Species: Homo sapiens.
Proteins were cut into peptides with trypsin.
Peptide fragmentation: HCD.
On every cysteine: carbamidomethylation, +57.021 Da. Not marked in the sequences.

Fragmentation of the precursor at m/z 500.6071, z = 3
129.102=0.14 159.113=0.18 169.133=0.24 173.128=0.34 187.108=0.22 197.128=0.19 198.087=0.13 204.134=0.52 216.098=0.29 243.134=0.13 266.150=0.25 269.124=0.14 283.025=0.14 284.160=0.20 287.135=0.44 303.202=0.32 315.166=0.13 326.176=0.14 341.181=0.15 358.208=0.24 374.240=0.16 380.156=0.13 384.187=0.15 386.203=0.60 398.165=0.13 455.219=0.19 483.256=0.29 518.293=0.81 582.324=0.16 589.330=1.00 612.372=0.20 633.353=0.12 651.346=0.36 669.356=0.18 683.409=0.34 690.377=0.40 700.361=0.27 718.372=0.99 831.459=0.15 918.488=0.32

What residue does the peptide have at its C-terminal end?
Residue: lysine (K).

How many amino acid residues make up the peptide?
Peptide length = 17 residues.

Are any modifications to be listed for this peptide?
No.

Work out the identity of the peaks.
{"204.134": "y2 +GK", "303.202": "y3 +V", "374.240": "y4 +A", "518.293": "y6 +GS", "589.330": "y7 +A", "718.372": "y8 +E", "831.459": "y9 +I", "918.488": "y10 +S", "187.108": "b2 +VS", "315.166": "b4 +GA", "386.203": "b5 +A", "483.256": "b6 +P", "582.324": "b7 +V", "669.356": "b8 +S", "129.102": "y1-H2O", "700.361": "y8-H2O", "651.346": "b8-H2O", "159.113": "a2", "358.208": "a5", "169.133": "internal-PV-CO", "197.128": "internal-PV", "198.087": "internal-SGA-H2O", "216.098": "internal-SGA", "243.134": "internal-IE", "266.150": "internal-PVS-H2O", "284.160": "internal-PVS", "287.135": "internal-SGAA"}

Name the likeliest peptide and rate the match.
VSGAAPVSIEAGSAVGK [99%]